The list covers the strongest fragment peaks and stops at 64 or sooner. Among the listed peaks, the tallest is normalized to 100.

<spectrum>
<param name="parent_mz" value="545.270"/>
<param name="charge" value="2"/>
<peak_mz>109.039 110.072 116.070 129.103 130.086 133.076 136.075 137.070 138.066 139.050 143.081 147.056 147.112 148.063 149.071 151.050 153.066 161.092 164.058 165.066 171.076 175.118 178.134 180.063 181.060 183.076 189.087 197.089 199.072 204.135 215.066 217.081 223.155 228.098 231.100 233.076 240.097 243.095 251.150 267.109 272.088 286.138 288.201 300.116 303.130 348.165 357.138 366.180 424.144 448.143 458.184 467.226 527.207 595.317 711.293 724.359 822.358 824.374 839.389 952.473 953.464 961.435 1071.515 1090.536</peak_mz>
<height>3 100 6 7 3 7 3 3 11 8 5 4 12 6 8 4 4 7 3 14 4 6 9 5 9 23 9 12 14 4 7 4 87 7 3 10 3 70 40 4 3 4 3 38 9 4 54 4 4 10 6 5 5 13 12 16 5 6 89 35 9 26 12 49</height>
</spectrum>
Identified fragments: 147.112 [y1 +K]; 595.317 [y4 +YRE]; 724.359 [y5 +E]; 839.389 [y6 +D]; 952.473 [y7 +I]; 251.150 [b2 +HI]; 366.180 [b3 +D]; 129.103 [y1-H2O]; 130.086 [y1-NH3]; 822.358 [y6-NH3]; 348.165 [b3-H2O]; 223.155 [a2]; 110.072 [imm. H]; 136.075 [imm. Y]
Putative IDs:
* HIDEYREK (almost certain)
Mods: none; Elemental formula: C47H72N14O16; Monoisotopic mass: 1088.5251 Da; Intensity explained: 43%; Cleavages seen: 5 of 7; Protein: Apolipoprotein A-Ia (apoa1a, O42363); Observed mass: 1088.525 Da

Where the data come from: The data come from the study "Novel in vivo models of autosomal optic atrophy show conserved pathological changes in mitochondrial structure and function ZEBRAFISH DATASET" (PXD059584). The sample material stems from Danio rerio. Experimental condition: material: larval heads. Cleaved with trypsin. The peptides were measured on Q Exactive. Fragments with a clear isotope pattern were recalculated as singly charged ions.